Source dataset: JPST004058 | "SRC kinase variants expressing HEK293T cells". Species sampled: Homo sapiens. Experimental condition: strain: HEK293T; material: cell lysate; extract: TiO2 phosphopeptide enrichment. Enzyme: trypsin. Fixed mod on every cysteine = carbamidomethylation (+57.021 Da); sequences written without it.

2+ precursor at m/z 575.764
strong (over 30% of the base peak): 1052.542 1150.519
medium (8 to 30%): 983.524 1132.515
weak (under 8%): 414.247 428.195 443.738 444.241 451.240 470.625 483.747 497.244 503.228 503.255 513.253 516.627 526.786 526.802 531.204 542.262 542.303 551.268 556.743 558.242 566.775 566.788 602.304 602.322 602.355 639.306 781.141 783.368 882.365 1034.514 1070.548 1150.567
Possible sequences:
- S[+79.9663]PQRPGWSR | 90%
Modifications: phosphorylation on S1
Molecular formula: C46H72N17O16P
Calculated mass: 1149.5081 Da
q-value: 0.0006
From protein: Serine/arginine repetitive matrix protein 2 (SRRM2, Q9UQ35)
Species: Homo sapiens
Neutral mass: 1149.513 Da
Stretches of unproven order: Q3-R4, P5-R9
Fragment ions:
y7^2: 443.738
b4-H3PO4: 451.240
y8-NH3^2: 483.747
b4-H2O: 531.204
y5: 602.304
y8: 983.524
parent: 1150.519